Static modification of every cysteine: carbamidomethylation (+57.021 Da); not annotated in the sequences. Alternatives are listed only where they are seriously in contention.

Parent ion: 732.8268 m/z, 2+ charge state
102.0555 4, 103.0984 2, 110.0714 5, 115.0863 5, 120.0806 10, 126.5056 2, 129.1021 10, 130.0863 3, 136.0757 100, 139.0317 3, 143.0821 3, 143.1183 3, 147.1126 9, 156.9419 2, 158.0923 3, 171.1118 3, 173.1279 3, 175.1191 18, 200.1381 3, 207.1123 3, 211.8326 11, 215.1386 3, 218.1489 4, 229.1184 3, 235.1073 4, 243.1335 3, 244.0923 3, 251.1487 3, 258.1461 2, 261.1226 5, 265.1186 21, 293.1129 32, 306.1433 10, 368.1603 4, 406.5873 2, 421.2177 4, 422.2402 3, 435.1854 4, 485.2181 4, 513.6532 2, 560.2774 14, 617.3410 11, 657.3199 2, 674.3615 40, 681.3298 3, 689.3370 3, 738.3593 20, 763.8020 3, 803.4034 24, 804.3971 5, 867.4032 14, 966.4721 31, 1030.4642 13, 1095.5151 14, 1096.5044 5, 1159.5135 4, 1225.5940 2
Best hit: AAYEYEGPVYM[Oxidation]R - confident
Mods: oxidation on M11
Chemical formula: C66H93N15O21S
Calculated monoisotopic mass: 1463.6391 Da
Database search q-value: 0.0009
Peak assignments:
- 102.0555: imm(E)
- 115.0863: a2
- 136.0757: imm(Y)
- 143.0821: b2
- 158.0923: y1-NH3
- 175.1191: y1
- 306.1433: b3
- 421.2177: y3-CH4SO
- 435.1854: b4
- 485.2181: y3
- 617.3410: y5-CH4SO
- 674.3615: y6-CH4SO
- 681.3298: y5
- 738.3593: y6
- 803.4034: y7-CH4SO
- 804.3971: y7-CH4SO iso1
- 867.4032: y7
- 966.4721: y8-CH4SO
- 1030.4642: y8
- 1095.5151: y9-CH4SO
- 1096.5044: y9-CH4SO iso1
- 1159.5135: y9

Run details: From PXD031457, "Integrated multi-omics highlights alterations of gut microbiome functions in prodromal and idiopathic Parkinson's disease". Sample details: organism: human gut metagenome; material: feces. The sample was digested using trypsin. Instrument | Q Exactive HF.